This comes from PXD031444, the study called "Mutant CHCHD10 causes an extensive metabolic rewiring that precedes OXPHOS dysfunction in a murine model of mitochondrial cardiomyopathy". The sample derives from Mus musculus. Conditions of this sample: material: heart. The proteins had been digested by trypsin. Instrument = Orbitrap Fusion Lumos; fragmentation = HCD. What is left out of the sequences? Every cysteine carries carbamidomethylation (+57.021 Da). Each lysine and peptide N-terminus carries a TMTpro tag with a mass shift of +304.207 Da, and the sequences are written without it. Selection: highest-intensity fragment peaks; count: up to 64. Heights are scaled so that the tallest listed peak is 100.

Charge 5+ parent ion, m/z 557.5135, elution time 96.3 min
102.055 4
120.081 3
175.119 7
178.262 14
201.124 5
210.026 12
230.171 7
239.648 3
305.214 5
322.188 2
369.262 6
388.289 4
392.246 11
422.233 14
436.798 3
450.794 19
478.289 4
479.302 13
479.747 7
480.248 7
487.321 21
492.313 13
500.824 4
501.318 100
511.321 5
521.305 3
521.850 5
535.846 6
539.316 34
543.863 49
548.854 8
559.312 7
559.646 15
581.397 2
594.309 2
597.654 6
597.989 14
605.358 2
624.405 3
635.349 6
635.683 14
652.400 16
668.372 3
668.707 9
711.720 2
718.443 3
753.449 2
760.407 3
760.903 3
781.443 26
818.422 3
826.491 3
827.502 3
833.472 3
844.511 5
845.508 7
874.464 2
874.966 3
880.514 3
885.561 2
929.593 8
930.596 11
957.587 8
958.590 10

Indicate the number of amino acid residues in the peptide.
18 residues in total.

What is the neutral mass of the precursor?
The expression (m/z − 1.00728) × 5 evaluates to 2782.531 Da.

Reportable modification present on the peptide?
None to report.

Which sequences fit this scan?
  SFLEVLDGKIDDLHDFRR | 99%

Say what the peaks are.
- 175.12: y1
- 478.29: y3
- 239.65: y3^2
- 422.23: y6^2
- 479.75: y7^2
- 559.31: y11^3
- 597.65: y12^3
- 635.35: y13^3
- 668.37: y14^3
- 392.25: b1
- 539.32: b2
- 652.40: b3
- 781.44: b4
- 880.51: b5
- 521.31: b2-H2O
- 511.32: a2
- 624.41: a3
- 753.45: a4
- 605.36: int DGK
- 718.44: int LDGK
- 102.06: imm(E)
- 120.08: imm(F)
- 305.21: whole tag
- 480.25: y7^2 isotope